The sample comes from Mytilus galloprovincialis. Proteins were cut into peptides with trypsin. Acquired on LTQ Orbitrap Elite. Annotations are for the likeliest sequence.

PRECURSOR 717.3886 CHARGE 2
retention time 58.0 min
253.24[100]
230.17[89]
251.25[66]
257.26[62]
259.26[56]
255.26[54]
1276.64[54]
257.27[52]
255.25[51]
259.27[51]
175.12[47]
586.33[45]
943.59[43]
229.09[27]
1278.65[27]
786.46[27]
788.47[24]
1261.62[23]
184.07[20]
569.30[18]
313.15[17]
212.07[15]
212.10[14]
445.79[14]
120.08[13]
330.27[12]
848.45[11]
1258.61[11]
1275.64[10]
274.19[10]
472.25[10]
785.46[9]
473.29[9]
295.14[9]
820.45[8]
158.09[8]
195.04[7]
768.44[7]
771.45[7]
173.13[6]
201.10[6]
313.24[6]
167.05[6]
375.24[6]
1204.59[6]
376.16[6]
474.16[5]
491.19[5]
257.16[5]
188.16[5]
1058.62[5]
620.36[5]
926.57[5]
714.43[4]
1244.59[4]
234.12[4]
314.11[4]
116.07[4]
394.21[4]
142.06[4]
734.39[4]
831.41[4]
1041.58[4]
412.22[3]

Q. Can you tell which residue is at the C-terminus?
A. The residue is arginine (R).

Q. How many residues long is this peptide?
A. 10 residues long.

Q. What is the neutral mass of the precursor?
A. 1432.763 Da; that is (m/z − 1.00728) times 2.

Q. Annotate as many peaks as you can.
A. 175.12 = y1 +R, 274.19 = y2 +V, 375.24 = y3 +T, 586.33 = y5 +PN, 943.59 = y6 +K(+229.16), 1058.62 = y7 +D, 229.09 = b2 +NN, 376.16 = b3 +F, 491.19 = b4 +D, 848.45 = b5 +K(+229.16), 158.09 = y1-NH3, 257.16 = y2-NH3, 472.25 = y4-NH3, 569.30 = y5-NH3, 926.57 = y6-NH3, 1041.58 = y7-NH3, 212.07 = b2-NH3, 474.16 = b4-NH3, 831.41 = b5-NH3, 201.10 = a2, 820.45 = a5, 295.14 = internal PNT-H2O, 313.15 = internal PNT, 412.22 = internal PNTV, 620.36 = internal FDK(+229.16), 120.08 = Imm-F, 230.17 = whole tag

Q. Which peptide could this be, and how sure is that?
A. {"NNFDK(+229.16)PNTVR": "near certain, 99%"}

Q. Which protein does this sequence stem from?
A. Dermatopontin (MGAL_10B003483, A0A8B6EBN9), residues 130 to 139; the same sequence is also encoded elsewhere (other genes: 1).

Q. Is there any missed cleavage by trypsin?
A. It has none.